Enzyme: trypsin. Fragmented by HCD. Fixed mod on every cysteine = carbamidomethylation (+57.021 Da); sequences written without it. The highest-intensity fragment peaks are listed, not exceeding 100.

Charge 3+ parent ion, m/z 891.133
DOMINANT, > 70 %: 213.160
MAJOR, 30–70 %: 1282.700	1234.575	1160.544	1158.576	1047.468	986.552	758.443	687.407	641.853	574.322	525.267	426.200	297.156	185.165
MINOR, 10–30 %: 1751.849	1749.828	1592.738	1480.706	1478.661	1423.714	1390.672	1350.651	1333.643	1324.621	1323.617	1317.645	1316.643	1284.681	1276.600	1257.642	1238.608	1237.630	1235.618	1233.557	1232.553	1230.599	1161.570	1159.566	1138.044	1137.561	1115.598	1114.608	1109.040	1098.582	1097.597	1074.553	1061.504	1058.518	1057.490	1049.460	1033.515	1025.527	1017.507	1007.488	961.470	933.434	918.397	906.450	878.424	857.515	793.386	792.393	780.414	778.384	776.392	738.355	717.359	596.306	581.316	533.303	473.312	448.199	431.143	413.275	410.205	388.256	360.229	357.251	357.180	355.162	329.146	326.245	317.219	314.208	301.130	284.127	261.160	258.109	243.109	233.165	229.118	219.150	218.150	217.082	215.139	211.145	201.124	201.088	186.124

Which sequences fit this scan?
LVLFSACNQLDGAPAQEVAIGEAVAK
Certainty: near certain
Other contenders: none

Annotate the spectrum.
185.165,a2
201.124,y2-NH3
213.160,b2
218.150,y2
258.109,internal GEA
297.156,internal PAQ
317.219,y3
326.245,b3
329.146,internal AQE
357.180,internal QLD
360.229,internal VLF
388.256,y4
426.200,internal PAQE
473.312,b4
525.267,internal PAQEV
574.322,y6
596.306,internal PAQEVA
641.853,y13++
687.407,y7
758.443,y8
857.515,y9
986.552,y10
1033.515,b9
1097.597,y11-NH3
1114.608,y11
1282.700,y13

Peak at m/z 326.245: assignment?
At m/z 326.245 the ion is b3, which denotes the first 3 residues (LVL), charge 1+.

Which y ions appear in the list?
y2, y3, y4, y6, y7, y8, y9, y10, y11 and y13.

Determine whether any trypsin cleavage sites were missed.
Missed sites: 0.